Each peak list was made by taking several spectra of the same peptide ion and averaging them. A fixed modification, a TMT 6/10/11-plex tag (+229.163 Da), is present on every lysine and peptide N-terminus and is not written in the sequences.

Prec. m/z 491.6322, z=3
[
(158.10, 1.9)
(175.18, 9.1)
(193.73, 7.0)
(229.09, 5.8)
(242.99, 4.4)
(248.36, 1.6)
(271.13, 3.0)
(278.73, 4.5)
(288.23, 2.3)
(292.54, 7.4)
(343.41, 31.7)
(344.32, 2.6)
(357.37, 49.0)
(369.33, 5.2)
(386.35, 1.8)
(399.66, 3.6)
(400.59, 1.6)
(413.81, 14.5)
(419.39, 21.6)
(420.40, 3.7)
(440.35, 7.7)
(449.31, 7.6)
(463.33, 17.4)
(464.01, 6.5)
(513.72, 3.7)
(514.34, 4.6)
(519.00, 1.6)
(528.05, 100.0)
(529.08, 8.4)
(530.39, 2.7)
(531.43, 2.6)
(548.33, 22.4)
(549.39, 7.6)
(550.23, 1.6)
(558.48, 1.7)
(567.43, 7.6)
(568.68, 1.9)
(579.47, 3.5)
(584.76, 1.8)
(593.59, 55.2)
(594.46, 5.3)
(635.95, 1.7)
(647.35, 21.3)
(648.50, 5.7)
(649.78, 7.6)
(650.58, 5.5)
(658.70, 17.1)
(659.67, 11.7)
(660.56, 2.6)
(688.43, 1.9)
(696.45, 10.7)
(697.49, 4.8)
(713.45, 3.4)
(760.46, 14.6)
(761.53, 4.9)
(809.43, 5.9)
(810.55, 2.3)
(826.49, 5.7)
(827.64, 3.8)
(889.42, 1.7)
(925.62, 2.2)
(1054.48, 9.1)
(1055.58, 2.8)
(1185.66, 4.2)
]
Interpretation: RVVEIVEMLR, 99%
Molecular formula: C62[13C]4H118N17[15N]O17S; Explained intensity: 67%; Bond coverage: 8 of 9; Order taken from the database: none
What each peak is: y1 (175.18), b1^2 (193.73), y2 (288.23), b4^2 (357.37), b1 (386.35), b5^2 (413.81), y3 (419.39), y3+i (420.40), b6^2 (463.33), b7^2 (528.05), y4-H2O (530.39), y4 (548.33), y4+i (549.39), b3-NH3 (567.43), b8^2 (593.59), y5 (647.35), y5+i (648.50), b4-NH3 (696.45), b4-NH3+i (697.49), b4 (713.45), y6 (760.46), y6+i (761.53), b5 (826.49), b5+i (827.64), y7 (889.42), b6 (925.62), b8 (1185.66)

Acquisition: The sample material stems from Zea mays. The experiment used CID for fragmentation. Fragment masses are of low resolution, good to about 0.5 m/z.